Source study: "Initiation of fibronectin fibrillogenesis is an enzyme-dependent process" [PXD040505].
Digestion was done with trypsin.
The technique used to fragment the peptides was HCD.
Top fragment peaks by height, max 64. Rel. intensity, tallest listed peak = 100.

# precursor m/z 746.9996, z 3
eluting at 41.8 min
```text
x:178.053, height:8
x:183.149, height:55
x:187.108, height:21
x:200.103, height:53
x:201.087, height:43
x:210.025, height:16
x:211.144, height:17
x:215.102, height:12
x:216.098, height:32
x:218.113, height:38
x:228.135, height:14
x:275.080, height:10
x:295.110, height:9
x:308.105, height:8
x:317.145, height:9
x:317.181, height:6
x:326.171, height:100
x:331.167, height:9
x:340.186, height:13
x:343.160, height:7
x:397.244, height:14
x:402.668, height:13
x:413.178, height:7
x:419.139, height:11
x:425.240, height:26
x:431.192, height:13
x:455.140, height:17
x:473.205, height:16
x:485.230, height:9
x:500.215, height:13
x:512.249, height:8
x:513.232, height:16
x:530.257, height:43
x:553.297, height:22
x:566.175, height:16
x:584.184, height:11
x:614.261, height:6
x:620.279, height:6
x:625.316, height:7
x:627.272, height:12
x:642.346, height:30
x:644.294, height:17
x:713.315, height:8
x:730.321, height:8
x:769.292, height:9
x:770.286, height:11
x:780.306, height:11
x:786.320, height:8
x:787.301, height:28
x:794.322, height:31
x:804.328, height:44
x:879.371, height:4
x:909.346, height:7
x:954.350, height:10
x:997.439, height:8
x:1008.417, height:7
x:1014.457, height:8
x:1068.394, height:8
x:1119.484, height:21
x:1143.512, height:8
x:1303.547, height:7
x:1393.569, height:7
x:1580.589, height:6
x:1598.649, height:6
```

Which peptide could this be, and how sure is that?
TNTNVNC[+57.0215]PIEC[+57.0215]FM[+15.9949]PLDVQA [0.99]

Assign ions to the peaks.
  218.113 y2 +QA
  317.181 y3 +V
  642.346 y6 +PLD
  713.315 y18³⁺
  216.098 b2 +TN
  317.145 b3 +T
  431.192 b4 +N
  530.257 b5 +V
  644.294 b6 +N
  804.328 b7 +C[+57.0215]
  1014.457 b9 +PI
  1143.512 b10 +E
  1303.547 b11 +C[+57.0215]
  200.103 y2-H2O
  201.087 y2-NH3
  625.316 y6-NH3
  413.178 b4-H2O
  512.249 b5-H2O
  513.232 b5-NH3
  627.272 b6-NH3
  786.320 b7-H2O
  787.301 b7-NH3
  997.439 b9-NH3
  326.171 internal-PLD
  340.186 internal-PIE
  343.160 internal-DVQ
  425.240 internal-PLDV
  455.140 internal-C[+57.0215]FM[+15.9949]
  473.205 internal-M[+15.9949]PLD
  500.215 internal-C[+57.0215]PIE
  553.297 internal-PLDVQ
  584.184 internal-EC[+57.0215]FM[+15.9949]
  794.322 internal-PIEC[+57.0215]FM[+15.9949]